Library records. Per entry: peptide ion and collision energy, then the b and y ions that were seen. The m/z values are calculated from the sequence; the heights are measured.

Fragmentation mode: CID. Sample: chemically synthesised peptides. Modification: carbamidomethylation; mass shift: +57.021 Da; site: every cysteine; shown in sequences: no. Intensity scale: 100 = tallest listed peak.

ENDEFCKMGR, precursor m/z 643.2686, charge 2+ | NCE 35
232.140 <6> y2
363.181 <12> y3
399.691 <3> y6^2
464.212 <12> y7^2
491.276 <9> y4
521.726 <11> y8^2
527.702 <2> b8^2
578.747 <18> y9^2
635.231 <100> b5
651.307 <14> y5
798.375 <15> y6
927.418 <8> y7
1042.444 <6> y8
1054.397 <3> b8

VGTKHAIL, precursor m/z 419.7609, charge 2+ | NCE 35
132.102 <2> y1
157.097 <2> b2
245.186 <5> y2
297.672 <4> b6^2
341.716 <5> y6^2
354.214 <100> b7^2
370.227 <9> y7^2
453.282 <3> y4
523.299 <1> b5
581.377 <1> y5
594.336 <15> b6
682.425 <3> y6
707.420 <10> b7
739.446 <3> y7

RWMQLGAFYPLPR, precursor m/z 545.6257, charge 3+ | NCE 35
241.658 <9> y4^2
272.172 <4> y2
323.190 <11> y5^2
358.189 <2> b5^2
385.256 <3> y3
386.700 <3> b6^2
396.724 <8> y6^2
422.218 <10> b7^2
432.242 <5> y7^2
460.753 <2> y8^2
482.309 <100> y4
495.753 <24> b8^2
517.295 <9> y9^2
577.284 <67> b9^2
602.287 <2> b4
625.811 <3> b10^2
645.372 <23> y5
646.845 <8> y11^2
682.353 <7> b11^2
715.371 <2> b5
772.392 <3> b6
792.440 <10> y6
843.429 <12> b7
863.477 <2> y7
920.499 <1> y8
990.498 <13> b8
1153.561 <3> b9